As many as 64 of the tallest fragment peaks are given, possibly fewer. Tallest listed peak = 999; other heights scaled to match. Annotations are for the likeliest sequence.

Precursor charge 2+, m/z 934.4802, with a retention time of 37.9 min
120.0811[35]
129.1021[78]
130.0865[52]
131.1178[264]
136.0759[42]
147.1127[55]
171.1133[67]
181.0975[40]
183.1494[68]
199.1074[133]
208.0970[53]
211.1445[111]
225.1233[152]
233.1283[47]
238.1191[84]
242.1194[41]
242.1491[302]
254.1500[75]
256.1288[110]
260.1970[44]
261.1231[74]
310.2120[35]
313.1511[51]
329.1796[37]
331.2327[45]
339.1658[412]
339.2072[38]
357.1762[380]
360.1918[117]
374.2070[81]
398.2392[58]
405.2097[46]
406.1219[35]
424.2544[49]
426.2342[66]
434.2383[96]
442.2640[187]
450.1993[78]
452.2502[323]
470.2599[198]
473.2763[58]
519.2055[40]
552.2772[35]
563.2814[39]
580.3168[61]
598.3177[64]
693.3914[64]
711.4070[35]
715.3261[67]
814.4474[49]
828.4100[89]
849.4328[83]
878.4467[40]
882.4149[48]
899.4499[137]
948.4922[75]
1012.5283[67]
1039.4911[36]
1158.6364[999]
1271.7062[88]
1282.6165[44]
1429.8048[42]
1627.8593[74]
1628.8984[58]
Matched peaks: {"147.1127": "y1 +K", "405.2097": "y4 +GSN", "552.2772": "y5 +F", "1039.4911": "y9", "1282.6165": "y11 +DK", "211.1445": "b2 +IP", "374.2070": "b3 +Y", "473.2763": "b4 +V", "129.1021": "y1-18", "130.0865": "y1-17", "183.1494": "a2", "120.0811": "Imm-F", "136.0759": "Imm-Y"}
Candidate: IPYVIDKLNEMFGSNK
Match probability: 0.90
Modified residues: none; Formula: C85H134N20O25S; Theoretical neutral mass: 1866.9550 Da; Mass error: -4.9 ppm; Bond coverage: 8 of 15; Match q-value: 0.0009; Protein's organism: Anncaliia algerae; Observed mass: 1866.946 Da

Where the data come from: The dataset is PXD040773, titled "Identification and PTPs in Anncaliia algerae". Sample origin: Anncaliia algerae. Sample conditions: material: purified polar tubes from germinated spores; extract: sequential extract: 2.5% SDS, then 2.5% SDS with 100 mM DTT. Enzyme used for proteolysis: trypsin. Mass spectrometer: Q Exactive HF. Fragmentation method: HCD.